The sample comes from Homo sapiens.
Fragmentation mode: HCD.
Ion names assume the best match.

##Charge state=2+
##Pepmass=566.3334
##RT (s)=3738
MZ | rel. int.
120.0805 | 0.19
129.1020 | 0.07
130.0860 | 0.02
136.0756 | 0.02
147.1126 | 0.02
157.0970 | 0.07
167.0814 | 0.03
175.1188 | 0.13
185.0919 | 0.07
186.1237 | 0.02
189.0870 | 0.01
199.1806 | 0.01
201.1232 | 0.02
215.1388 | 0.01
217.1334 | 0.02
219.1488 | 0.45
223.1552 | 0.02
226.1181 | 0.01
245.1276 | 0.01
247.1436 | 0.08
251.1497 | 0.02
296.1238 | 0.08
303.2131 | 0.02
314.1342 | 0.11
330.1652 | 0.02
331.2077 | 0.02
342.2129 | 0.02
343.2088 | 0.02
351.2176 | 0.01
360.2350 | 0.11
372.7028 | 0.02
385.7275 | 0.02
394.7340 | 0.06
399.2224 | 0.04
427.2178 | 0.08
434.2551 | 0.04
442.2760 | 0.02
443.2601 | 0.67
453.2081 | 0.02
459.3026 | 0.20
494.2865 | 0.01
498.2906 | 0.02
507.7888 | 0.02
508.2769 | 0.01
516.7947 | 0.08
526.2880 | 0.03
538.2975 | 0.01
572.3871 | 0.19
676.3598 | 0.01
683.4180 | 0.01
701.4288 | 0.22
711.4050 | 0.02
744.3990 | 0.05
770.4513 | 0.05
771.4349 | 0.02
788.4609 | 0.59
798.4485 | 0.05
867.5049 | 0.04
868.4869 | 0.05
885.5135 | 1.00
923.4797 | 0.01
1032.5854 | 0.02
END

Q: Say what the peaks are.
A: y1 = 175.1188; y2 = 303.2131; y3 = 360.2350; y4 = 459.3026; y5 = 572.3871; y6 = 701.4288; y6^2 = 351.2176; y7 = 788.4609; y7^2 = 394.7340; y8 = 885.5135; y8^2 = 443.2601; y9 = 1032.5854; y9^2 = 516.7947; b2 = 247.1436; y3-17 = 343.2088; y4-17 = 442.2760; y6-18 = 683.4180; y6-18^2 = 342.2129; y7-18 = 770.4513; y7-17 = 771.4349; y7-18^2 = 385.7275; y8-18 = 867.5049; y8-17 = 868.4869; y8-18^2 = 434.2551; y9-18^2 = 507.7888; y9-17^2 = 508.2769; a2 = 219.1488; internal VG-28 = 129.1020; internal VG = 157.0970; internal PS-18 = 167.0814; internal PS = 185.0919; internal GK = 186.1237; internal FP-28 = 217.1334; internal FP = 245.1276; internal PSE-18 = 296.1238; internal PSE = 314.1342; internal SEI = 330.1652; internal EIVG = 399.2224; internal PSEI = 427.2178; internal PSEIV = 526.2880; Imm-F = 120.0805

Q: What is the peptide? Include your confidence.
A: VFPSEIVGKR (0.99)

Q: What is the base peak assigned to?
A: The ion y8 gives the peak at m/z 885.5135; it corresponds to the last 8 residues (PSEIVGKR), charge 1+.